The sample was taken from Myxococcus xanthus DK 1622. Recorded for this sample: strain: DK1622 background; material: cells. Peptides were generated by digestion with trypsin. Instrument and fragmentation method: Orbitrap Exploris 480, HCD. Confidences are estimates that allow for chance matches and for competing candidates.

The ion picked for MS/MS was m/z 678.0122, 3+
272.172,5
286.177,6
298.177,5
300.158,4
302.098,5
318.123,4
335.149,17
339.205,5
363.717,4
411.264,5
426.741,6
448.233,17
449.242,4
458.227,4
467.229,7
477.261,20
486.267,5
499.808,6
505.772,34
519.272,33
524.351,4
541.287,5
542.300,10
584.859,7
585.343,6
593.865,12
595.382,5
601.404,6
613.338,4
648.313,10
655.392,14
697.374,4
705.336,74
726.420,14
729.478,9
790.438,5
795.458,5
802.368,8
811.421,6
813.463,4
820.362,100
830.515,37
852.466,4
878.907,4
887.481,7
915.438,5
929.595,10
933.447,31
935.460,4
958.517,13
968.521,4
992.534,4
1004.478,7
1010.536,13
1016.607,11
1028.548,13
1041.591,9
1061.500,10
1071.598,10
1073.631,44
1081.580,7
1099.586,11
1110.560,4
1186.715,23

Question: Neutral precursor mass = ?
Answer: It comes to 2031.015 Da, via (m/z − 1.00728) × 3.

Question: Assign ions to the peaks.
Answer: 335.149 is y2, 448.233 is y3, 519.272 is y4, 648.313 is y5, 705.336 is y6, 820.362 is y7, 933.447 is y8, 467.229 is y8++, 1004.478 is y9, 1061.500 is y10, 542.300 is b5, 655.392 is b6, 726.420 is b7, 813.463 is b8, 1028.548 is b11, 1099.586 is b12, 318.123 is y2-NH3, 915.438 is y8-H2O, 458.227 is y8-H2O++, 795.458 is b8-H2O, 852.466 is b9-H2O, 1010.536 is b11-H2O, 1081.580 is b12-H2O, 298.177 is int PTV, 300.158 is int ALD, 302.098 is int DGE, 411.264 is int PTVL, 595.382 is int PTVLLA

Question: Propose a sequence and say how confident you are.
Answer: MPTVLLASGTGALDGEALC(+57.02)R
Conf.: near certain

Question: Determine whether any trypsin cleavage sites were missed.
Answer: No, none.

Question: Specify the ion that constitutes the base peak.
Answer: Ion: y7. m/z: 820.362. Corresponds to the last 7 residues (DGEALCR), charge 1+.

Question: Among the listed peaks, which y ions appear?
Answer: y2, y3, y4, y5, y6, y7, y8, y9 and y10.

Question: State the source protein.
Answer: Response regulator/GGDEF domain protein (MXAN_5340, Q1D1I3), residues 45 to 64.